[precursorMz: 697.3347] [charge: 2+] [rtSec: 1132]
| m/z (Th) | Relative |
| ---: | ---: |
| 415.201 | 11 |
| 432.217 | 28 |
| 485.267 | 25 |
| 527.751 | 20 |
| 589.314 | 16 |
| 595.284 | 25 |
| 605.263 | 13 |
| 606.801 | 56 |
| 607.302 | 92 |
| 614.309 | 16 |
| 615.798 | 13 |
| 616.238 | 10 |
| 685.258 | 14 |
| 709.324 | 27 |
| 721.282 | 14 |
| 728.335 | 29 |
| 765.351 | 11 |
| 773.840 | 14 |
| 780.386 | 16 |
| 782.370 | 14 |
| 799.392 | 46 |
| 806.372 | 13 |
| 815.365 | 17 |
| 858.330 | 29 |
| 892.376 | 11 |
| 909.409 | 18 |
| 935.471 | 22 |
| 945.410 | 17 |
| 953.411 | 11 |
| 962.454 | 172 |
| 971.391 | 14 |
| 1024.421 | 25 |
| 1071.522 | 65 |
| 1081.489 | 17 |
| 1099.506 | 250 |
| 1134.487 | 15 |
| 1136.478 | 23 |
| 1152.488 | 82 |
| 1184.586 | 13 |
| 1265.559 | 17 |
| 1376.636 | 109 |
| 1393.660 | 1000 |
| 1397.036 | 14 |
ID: KLQDEANYHLY
Confidence: 99%
Not ruled out: none
Modifications: none
Error: -9.0 ppm
Matched intensity: 78%
Cleavages seen: 10 of 10
Protein: Receptor-interacting serine/threonine-protein kinase 1 (RIPK1, Q13546)
Taxon: Homo sapiens
Stretches of unproven order: none
Peak identities: y3 432.22; b4 485.27; y4 595.28; b10^2 606.80; b5 614.31; y5 709.32; b7-17 782.37; b7 799.39; y7-17 892.38; y7 909.41; b8-17 945.41; b8 962.45; y8 1024.42; a9 1071.52; b9-18 1081.49; b9 1099.51; y9-18 1134.49; y9 1152.49; y10 1265.56; prec 1393.66

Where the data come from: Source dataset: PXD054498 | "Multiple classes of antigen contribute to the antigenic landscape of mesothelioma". Sample species: Homo sapiens. Recorded for this sample: material: pleural effusion cells; clinical group: epithelioid malignant pleural mesothelioma; extract: HLA class I peptides (W6/32 immunoprecipitation). The spectra come from peptides that were not subjected to protease digestion. Spectra from Bruker Daltonics timsTOF series.